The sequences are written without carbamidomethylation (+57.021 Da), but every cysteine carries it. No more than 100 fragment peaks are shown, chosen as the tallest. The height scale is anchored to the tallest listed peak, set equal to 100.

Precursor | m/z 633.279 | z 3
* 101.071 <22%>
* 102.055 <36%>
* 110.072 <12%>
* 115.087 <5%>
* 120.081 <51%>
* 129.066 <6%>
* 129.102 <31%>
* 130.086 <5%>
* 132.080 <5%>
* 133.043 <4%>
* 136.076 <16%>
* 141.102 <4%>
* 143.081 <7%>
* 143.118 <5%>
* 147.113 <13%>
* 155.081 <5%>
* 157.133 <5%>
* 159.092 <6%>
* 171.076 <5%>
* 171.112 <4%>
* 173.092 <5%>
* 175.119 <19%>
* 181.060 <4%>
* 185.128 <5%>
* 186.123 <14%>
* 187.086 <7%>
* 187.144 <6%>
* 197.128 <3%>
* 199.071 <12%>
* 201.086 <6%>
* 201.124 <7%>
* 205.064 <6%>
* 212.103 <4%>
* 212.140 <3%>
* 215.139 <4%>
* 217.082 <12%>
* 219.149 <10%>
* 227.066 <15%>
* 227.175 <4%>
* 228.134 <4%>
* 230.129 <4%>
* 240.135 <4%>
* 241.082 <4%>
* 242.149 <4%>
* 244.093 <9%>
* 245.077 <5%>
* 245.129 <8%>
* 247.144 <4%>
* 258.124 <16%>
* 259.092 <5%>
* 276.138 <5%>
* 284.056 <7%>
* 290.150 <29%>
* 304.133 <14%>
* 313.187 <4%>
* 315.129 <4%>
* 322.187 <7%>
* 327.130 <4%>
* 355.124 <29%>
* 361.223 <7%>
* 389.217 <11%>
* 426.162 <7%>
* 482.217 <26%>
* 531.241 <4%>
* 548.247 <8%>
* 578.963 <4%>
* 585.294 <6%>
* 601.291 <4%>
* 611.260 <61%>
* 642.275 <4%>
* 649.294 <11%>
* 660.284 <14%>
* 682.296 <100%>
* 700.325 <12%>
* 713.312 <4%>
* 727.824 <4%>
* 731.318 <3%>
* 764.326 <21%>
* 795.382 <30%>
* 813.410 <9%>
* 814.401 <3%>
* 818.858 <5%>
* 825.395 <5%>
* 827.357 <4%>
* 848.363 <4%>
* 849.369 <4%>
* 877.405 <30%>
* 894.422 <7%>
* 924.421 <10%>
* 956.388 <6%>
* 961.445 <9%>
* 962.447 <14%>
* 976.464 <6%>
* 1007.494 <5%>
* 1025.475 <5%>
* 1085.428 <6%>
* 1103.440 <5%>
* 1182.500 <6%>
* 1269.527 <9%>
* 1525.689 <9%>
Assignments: 175.119 [y(1)], 322.187 [y(2)], 482.217 [y(3)], 611.260 [y(4)], 682.296 [y(5)], 795.382 [y(6)], 924.421 [y(7)], 1182.500 [y(9)], 1269.527 [y(10)], 727.824 [y(12)^2], 1525.689 [y(13)], 245.077 [b(2)], 1103.440 [b(10)], 818.858 [y(14)-NH3^2], 227.066 [b(2)-H2O], 355.124 [b(3)-H2O], 426.162 [b(4)-H2O], 827.357 [b(8)-H2O], 956.388 [b(9)-H2O], 1085.428 [b(10)-H2O], 102.055 [a(1)], 217.082 [a(2)], 129.066 [int(AG)], 157.133 [int(LA-CO)], 173.092 [int(AE-CO)], 185.128 [int(LA)], 186.123 [int(GK)], 201.086 [int(AE)], 241.082 [int(EE-H2O)], 244.093 [int(DQ)], 259.092 [int(EE)], 315.129 [int(DQA)], 101.071 [imm. Q], 120.081 [imm. F], 133.043 [imm. C(cam)]
Interpretation: EDQAGKSEEELAECFR [confident]
Modifications: only the fixed ones
Elemental formula: C77H120N22O32S
Matched intensity: 52%
Bond coverage: 12 of 15
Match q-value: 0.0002
From protein: Troponin C, skeletal muscle (tnnc2.2, Q9I8U8)
Location: 86-101
Taxon: Danio rerio
Precursor neutral mass: 1896.815 Da
Stretches of unproven order: E1-D2, G5-K6

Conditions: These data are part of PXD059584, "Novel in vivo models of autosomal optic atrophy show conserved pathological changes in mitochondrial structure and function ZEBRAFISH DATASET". This one is from Danio rerio. Digest: trypsin. Data acquired on Q Exactive. The software merged each recognised isotope cluster into one peak at charge 1.